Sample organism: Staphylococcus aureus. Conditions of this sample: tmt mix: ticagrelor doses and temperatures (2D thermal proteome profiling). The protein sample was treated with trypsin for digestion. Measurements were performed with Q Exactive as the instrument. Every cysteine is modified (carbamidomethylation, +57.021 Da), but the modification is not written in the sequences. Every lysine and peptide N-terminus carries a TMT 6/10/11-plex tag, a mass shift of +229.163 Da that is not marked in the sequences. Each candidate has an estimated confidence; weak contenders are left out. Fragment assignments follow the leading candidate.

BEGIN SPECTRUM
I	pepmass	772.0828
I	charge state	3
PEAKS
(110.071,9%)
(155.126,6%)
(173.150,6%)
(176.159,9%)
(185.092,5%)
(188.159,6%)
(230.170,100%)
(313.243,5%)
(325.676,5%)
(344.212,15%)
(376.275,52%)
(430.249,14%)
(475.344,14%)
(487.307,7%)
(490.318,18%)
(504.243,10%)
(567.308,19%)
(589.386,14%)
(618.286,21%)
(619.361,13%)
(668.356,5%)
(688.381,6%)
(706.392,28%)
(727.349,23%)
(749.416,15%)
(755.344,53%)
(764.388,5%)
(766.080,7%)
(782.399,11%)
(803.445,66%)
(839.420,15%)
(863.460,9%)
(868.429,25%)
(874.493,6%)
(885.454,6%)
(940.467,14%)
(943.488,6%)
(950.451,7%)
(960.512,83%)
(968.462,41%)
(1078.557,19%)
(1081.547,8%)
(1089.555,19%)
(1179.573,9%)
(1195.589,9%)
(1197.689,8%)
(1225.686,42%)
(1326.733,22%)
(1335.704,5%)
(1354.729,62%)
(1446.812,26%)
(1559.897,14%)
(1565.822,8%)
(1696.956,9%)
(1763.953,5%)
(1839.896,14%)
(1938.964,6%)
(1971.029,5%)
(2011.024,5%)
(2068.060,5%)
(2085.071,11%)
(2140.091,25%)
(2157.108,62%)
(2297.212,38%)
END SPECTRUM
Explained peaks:
* 376.28 = y1
* 475.34 = y2
* 589.39 = y3
* 749.42 = y4
* 863.46 = y5
* 960.51 = y6
* 1089.56 = y7
* 1446.81 = y8
* 1559.90 = y9
* 1696.96 = y10
* 1971.03 = y12
* 344.21 = b1
* 504.24 = b2
* 618.29 = b3
* 755.34 = b4
* 868.43 = b5
* 1225.69 = b6
* 1354.73 = b7
* 1565.82 = b9
* 1839.90 = b11
* 1938.96 = b12
* 943.49 = y6-NH3
* 727.35 = a4
* 1197.69 = a6
* 1326.73 = a7
* 766.08 = prec-H2O+++
* 487.31 = int KE
* 110.07 = imm(H)
* 230.17 = intact tag
Match: NCNHIKEPNCNVK [0.99]
Calculated mass: 2313.2290 Da | Backbone bonds with an ion: 12 of 12 | Order not shown by the fragments: none